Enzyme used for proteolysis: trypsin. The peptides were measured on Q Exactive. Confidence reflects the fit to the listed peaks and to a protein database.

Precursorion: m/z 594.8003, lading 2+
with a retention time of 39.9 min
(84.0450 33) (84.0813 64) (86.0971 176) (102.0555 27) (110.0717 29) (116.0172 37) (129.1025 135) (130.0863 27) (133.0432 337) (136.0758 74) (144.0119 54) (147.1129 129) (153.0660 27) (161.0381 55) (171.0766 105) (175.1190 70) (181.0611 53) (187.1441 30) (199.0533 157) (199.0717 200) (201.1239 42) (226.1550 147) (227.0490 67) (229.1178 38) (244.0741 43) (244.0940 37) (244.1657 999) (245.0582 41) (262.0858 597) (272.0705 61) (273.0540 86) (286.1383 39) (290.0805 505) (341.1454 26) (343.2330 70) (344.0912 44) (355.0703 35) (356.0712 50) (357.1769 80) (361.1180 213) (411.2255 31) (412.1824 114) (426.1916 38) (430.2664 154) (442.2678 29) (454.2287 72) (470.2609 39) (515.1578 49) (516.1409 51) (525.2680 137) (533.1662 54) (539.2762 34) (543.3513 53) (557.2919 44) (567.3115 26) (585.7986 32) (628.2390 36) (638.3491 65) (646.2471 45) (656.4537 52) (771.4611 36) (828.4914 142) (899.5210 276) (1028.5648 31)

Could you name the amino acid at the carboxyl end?
That is lysine (K).

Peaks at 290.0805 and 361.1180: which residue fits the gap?
The gap comes to 71.0375. The residue that fits is alanine (A), residue mass 71.0371.

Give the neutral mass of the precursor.
With 1.00728 as the proton mass, (m/z − 1.00728) × 2 = 1187.586 Da.

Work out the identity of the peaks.
- 147.11: y1
- 244.17: y2
- 343.23: y3
- 430.27: y4
- 543.35: y5
- 771.46: y7
- 828.49: y8
- 899.52: y9
- 1028.56: y10
- 290.08: b2
- 361.12: b3
- 533.17: b5
- 646.25: b6
- 129.10: y1-H2O
- 130.09: y1-NH3
- 226.16: y2-H2O
- 272.07: b2-H2O
- 515.16: b5-H2O
- 628.24: b6-H2O
- 133.04: a1
- 262.09: a2
- 585.80: p-H2O(2+)
- 201.12: internal IS
- 229.12: internal DL
- 244.09: internal AGD
- 286.14: internal GDL
- 357.18: internal AGDL
- 84.05: imm(E-H2O)
- 84.08: imm(K-NH3)
- 86.10: imm(L/I)
- 102.06: imm(E)

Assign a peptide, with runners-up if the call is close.
C[+57.0215]EAGDLISVPK
ID confidence: 99%
Alternative assignments: none close

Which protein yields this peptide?
Acireductone dioxygenase (mtnD, Q0RQV5), residues 132 to 142.

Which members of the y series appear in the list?
y1, y2, y3, y4, y5, y7, y8, y9 and y10.

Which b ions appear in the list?
b2, b3, b5 and b6.

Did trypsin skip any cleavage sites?
Count: 0.